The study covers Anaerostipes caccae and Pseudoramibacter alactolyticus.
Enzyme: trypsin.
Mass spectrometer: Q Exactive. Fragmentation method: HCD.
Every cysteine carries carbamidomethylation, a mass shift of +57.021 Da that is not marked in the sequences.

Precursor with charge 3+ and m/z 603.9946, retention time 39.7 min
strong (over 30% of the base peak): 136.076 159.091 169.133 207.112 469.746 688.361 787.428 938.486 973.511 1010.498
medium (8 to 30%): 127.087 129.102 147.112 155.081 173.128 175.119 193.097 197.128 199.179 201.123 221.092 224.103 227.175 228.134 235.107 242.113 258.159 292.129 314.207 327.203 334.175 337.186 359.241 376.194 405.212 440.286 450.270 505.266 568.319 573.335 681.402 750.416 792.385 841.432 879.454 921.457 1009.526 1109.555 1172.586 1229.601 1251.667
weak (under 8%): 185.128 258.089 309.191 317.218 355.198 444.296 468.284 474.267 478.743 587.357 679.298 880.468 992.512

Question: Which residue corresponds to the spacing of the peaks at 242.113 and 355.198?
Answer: Subtraction gives 113.085, which matches the residue mass of leucine or isoleucine (L/I) (113.084).

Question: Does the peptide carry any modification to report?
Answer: No reportable modification.

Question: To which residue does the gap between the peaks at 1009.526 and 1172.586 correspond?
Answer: Delta = 163.060; match: tyrosine (Y) (residue mass 163.063).

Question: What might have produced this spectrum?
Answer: GPSLIIGYAPCINHGIK
Confidence: high
Other contenders: -

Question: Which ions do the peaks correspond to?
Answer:
ion	m/z
y1	147.112
y3	317.218
y5	568.319
y6	681.402
y7	841.432
y8	938.486
y8++	469.746
y9	1009.526
y9++	505.266
y10	1172.586
y11	1229.601
b2	155.081
b3	242.113
b4	355.198
b5	468.284
y1-H2O	129.102
y8-NH3	921.457
b3-H2O	224.103
b4-H2O	337.186
b5-H2O	450.270
a2	127.087
a4	327.203
a5	440.286
internal-GYA	292.129
internal-SLI	314.207
internal-IGY	334.175
internal-IGYA	405.212
internal-PCINHG	679.298
imm. Y	136.076

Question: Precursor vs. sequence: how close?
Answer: The mass error is +0.7 ppm, as the calculated m/z is 603.9942.

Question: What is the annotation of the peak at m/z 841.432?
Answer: The ion at m/z 841.432 is y7, corresponding to the last 7 residues (CINHGIK), charge 1+.

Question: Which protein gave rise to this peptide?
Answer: Pyruvate:ferredoxin oxidoreductase (nifJ, E6MEU9, Pseudoramibacter alactolyticus), residues 1071 to 1087.

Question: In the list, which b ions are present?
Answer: b2, b3, b4 and b5.